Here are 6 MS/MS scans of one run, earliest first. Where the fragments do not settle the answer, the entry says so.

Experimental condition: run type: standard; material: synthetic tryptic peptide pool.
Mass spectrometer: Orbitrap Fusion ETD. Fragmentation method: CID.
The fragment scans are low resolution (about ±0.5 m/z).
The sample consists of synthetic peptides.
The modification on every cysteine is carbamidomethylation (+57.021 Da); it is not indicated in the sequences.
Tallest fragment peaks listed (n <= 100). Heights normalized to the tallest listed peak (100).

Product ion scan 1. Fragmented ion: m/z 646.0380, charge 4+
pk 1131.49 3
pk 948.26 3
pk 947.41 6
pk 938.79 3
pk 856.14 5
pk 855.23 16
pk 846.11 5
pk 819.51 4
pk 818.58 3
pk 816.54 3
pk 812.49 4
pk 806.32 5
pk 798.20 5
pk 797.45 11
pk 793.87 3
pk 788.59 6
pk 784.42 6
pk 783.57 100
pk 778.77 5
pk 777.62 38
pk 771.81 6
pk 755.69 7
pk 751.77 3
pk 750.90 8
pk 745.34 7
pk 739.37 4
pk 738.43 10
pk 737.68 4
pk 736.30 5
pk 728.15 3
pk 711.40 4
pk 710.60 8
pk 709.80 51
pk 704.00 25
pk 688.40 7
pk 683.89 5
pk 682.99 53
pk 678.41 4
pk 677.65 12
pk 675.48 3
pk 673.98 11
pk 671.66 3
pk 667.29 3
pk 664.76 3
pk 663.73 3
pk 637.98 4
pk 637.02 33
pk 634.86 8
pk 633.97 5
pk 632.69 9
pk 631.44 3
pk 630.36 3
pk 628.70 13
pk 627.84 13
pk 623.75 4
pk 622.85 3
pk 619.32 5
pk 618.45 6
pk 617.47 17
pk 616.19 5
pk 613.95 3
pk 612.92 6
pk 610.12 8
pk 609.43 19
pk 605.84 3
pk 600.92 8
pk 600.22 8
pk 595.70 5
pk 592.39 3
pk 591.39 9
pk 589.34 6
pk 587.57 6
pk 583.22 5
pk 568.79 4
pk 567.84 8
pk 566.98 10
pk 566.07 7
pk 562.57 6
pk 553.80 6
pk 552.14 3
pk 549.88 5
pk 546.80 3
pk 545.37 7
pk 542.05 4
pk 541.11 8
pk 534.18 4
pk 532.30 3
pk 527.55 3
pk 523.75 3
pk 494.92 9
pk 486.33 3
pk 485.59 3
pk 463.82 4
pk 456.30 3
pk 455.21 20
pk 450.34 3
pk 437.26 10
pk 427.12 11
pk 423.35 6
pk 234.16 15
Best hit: DSDHPPSHDTQPGEHQKTHTDSK, 99%
Error: +0.1 ppm; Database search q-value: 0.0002; Peptide ends: one end was not made by the enzyme; Residues whose order the peaks leave open: D1-H4, P6-S7, H8-D9, T10-Q11, P12-E14, H15-Q16, T18-H19, T20-D21, S22-K23
Annotated peaks: [(234.16, "y2+"), (450.34, "y4+"), (688.40, "y6+"), (816.54, "y7+"), (682.99, "y12++"), (797.45, "y14++"), (709.80, "y19+++"), (455.21, "b4+"), (552.14, "b5+"), (736.30, "b7+"), (494.92, "b9++"), (609.43, "b11++"), (750.90, "b14++"), (783.57, "b21+++"), (673.98, "y12-H2O++"), (600.22, "b11-H2O++"), (427.12, "a4+"), (437.26, "b8++ or b4-H2O+"), (855.23, "y15++ or b8-H2O+"), (456.30, "b4+ 13C")]

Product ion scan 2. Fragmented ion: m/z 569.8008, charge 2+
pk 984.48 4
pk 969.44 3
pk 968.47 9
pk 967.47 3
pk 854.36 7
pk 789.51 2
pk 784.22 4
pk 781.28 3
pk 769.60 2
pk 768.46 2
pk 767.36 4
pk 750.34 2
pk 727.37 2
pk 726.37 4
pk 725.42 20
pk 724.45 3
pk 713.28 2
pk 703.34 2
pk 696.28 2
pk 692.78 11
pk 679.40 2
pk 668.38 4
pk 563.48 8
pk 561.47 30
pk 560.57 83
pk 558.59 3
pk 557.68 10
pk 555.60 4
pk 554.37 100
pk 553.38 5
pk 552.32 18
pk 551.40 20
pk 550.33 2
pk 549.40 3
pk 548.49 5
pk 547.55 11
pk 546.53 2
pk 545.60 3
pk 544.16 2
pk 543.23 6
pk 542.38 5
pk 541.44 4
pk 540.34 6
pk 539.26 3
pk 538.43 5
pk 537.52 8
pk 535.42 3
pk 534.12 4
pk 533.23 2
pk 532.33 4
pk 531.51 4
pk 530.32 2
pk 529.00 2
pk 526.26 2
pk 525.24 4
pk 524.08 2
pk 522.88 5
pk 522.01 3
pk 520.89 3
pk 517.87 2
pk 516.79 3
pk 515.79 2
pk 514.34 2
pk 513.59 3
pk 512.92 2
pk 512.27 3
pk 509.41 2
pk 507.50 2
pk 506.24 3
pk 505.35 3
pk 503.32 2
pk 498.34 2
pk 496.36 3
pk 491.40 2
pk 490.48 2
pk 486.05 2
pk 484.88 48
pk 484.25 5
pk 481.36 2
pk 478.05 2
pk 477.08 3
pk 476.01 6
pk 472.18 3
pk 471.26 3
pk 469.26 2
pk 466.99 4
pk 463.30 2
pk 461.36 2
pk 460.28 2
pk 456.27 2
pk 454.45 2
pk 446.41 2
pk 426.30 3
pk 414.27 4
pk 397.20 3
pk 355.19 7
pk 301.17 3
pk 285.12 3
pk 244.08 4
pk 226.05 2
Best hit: none found

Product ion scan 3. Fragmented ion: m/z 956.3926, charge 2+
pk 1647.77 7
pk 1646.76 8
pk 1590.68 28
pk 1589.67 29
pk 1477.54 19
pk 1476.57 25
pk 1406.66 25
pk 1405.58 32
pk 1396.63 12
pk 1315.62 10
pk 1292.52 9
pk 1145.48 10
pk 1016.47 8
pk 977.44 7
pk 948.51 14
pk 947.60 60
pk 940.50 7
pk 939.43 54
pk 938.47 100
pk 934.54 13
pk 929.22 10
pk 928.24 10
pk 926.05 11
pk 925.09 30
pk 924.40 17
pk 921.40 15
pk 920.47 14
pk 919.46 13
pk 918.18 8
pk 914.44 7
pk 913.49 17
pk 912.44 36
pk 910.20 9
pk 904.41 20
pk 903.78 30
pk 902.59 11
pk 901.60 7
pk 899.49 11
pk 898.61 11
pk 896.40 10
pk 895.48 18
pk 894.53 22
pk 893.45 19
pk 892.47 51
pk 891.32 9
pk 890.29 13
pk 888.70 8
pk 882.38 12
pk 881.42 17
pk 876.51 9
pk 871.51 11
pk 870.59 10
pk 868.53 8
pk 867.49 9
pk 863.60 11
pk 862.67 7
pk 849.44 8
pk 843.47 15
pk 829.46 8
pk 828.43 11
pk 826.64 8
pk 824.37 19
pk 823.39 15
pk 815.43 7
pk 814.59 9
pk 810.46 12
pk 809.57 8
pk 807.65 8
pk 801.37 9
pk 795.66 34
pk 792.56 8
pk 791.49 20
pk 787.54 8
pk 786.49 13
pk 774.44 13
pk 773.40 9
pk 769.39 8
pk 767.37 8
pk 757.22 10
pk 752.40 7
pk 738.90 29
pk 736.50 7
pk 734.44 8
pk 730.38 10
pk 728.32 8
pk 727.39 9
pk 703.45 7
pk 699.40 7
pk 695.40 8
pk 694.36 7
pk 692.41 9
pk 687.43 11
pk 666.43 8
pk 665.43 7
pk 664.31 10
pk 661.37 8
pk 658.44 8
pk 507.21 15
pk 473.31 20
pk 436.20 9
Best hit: HGYDVDSNQEM[+15.9949]IALGCS, 99%
Error: -3.6 ppm; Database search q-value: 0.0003; Peptide ends: one end was not made by the enzyme; Residues whose order the peaks leave open: H1-D4, V5-D6, N8-Q9
Annotated peaks: [(436.20, "y4+"), (507.21, "y5+"), (767.37, "y7+"), (473.31, "b4+"), (687.43, "b6+"), (774.44, "b7+"), (1016.47, "b9+"), (1145.48, "b10+"), (1292.52, "b11+"), (1405.58, "b12+"), (703.45, "b12++"), (1476.57, "b13+"), (1589.67, "b14+"), (795.66, "b14++"), (1646.76, "b15+"), (903.78, "b16++"), (947.60, "precursor-H2O++"), (1406.66, "b12+ 13C"), (1477.54, "b13+ 13C"), (1590.68, "b14+ 13C"), (1647.77, "b15+ 13C")]

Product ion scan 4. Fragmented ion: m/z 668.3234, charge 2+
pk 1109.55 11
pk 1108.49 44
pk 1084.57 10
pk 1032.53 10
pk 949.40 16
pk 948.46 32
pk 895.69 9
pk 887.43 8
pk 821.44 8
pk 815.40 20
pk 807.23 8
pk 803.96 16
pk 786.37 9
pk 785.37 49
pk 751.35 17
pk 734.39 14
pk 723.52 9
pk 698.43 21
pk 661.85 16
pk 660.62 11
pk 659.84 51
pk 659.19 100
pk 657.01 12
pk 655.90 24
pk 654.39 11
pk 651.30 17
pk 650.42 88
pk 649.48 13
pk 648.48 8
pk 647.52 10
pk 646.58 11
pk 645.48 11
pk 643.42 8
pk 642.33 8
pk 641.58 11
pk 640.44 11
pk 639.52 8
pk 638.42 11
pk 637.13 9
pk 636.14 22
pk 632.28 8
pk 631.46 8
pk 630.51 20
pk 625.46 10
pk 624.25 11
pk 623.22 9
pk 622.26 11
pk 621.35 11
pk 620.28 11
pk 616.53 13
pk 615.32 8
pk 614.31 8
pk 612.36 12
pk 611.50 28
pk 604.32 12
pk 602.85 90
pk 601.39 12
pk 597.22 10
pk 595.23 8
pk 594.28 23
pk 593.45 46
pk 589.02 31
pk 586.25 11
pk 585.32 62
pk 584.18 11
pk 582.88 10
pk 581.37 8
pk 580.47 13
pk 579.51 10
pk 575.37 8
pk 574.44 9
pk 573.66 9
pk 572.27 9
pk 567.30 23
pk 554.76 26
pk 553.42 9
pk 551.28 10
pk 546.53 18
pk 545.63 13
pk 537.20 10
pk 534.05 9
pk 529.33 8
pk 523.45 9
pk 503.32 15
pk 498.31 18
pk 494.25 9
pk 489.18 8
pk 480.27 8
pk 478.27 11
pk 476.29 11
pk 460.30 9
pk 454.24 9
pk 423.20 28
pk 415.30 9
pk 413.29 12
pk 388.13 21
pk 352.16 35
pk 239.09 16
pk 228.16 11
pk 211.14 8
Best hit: LNCYSLSGHTAL, 99%
Error: +2.5 ppm; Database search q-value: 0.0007; Peptide ends: one end was not made by the enzyme; Residues whose order the peaks leave open: L1-N2, G8-H9, T10-L12
Annotated peaks: [(498.31, "y5+"), (585.32, "y6+"), (698.43, "y7+"), (785.37, "y8+"), (948.46, "y9+"), (1108.49, "y10+"), (554.76, "y10++"), (228.16, "b2+"), (388.13, "b3+"), (551.28, "b4+"), (751.35, "b6+"), (1032.53, "b9+"), (423.20, "y4-H2O+"), (480.27, "y5-H2O+"), (211.14, "b2-NH3+"), (620.28, "b5-H2O+"), (821.44, "b7-NH3+"), (567.30, "y6-H2O+ or b10++"), (602.85, "b11++ or y11-H2O++"), (659.19, "precursor-H2O++"), (586.25, "y6+ 13C"), (786.37, "y8+ 13C"), (949.40, "y9+ 13C"), (1109.55, "y10+ 13C")]

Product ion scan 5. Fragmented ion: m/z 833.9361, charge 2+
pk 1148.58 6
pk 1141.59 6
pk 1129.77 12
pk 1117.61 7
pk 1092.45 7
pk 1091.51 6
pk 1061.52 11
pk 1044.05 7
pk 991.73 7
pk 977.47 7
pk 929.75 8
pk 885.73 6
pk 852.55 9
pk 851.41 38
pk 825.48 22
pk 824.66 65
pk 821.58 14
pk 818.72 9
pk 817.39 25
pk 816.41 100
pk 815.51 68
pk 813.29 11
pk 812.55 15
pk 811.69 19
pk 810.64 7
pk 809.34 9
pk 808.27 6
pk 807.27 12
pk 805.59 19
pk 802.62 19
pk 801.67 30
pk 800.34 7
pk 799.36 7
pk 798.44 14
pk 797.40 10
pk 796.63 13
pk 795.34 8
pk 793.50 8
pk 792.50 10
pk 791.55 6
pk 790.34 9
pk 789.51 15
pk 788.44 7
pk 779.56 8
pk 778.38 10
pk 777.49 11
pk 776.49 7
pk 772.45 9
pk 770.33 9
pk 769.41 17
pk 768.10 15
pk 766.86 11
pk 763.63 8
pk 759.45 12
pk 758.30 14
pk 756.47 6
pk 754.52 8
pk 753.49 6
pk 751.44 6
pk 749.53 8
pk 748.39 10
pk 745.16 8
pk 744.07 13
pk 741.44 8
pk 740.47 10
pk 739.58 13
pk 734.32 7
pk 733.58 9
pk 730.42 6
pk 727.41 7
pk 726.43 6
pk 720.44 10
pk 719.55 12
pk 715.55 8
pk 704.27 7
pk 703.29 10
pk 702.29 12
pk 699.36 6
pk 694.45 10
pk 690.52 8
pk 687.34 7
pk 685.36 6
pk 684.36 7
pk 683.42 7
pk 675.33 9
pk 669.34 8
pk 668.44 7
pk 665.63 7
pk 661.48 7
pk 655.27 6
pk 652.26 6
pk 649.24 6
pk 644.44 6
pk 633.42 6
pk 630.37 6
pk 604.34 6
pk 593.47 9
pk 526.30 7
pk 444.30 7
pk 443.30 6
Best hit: ISHTSPDIPLSTQTGI, 99%
Error: +0.2 ppm; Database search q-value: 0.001; Peptide ends: one end was not made by the enzyme; Residues whose order the peaks leave open: S2-S5, P6-I8, T12-I16
Annotated peaks: [(719.55, "y7+"), (816.41, "y8+"), (1141.59, "y11+"), (777.49, "y15++"), (526.30, "b5+"), (851.41, "b8+"), (1061.52, "b10+"), (1148.58, "b11+"), (798.44, "y8-H2O+"), (824.66, "precursor-H2O++"), (817.39, "y8+ 13C"), (852.55, "b8+ 13C")]

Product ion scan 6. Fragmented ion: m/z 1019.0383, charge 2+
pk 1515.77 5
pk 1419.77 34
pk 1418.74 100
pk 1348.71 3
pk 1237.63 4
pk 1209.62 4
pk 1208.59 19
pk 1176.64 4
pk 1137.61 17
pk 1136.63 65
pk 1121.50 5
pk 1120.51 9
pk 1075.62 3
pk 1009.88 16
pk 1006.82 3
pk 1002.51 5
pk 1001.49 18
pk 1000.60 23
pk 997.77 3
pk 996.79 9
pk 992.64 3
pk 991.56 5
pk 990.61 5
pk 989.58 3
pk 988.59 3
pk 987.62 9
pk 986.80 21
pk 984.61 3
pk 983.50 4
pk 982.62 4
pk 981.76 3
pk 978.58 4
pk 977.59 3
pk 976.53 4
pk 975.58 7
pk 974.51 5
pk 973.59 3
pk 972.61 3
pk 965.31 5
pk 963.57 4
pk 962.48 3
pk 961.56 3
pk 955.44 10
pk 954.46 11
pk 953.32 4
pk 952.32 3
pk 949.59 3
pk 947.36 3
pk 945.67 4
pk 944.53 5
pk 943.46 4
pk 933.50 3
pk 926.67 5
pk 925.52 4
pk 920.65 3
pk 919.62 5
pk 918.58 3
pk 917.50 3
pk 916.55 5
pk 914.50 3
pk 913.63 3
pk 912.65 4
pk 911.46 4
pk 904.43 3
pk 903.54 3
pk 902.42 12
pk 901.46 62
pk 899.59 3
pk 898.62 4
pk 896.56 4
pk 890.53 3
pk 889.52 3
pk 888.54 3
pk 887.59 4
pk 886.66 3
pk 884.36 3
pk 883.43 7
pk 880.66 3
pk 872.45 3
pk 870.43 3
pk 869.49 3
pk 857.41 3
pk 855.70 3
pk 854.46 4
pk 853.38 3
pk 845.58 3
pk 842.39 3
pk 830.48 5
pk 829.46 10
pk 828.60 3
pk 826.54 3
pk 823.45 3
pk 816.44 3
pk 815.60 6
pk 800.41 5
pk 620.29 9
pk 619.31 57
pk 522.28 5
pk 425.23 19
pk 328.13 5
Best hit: SLNERAETPPLPIPPPPPD, 99%
Error: +2.1 ppm; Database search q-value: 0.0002; Peptide ends: one end was not made by the enzyme; Residues whose order the peaks leave open: S1-E7, P9-L11, P12-I13, P17-D19
Annotated peaks: [(328.13, "y3+"), (425.23, "y4+"), (522.28, "y5+"), (619.31, "y6+"), (829.46, "y8+"), (1136.63, "y11+"), (1237.63, "y12+"), (800.41, "b7+"), (901.46, "b8+"), (1208.59, "b11+"), (1418.74, "b13+"), (1515.77, "b14+"), (1348.71, "y13-H2O+"), (883.43, "b8-H2O+"), (1009.88, "precursor-H2O++"), (620.29, "y6+ 13C"), (830.48, "y8+ 13C"), (902.42, "b8+ 13C"), (1137.61, "y11+ 13C"), (1209.62, "b11+ 13C"), (1419.77, "b13+ 13C")]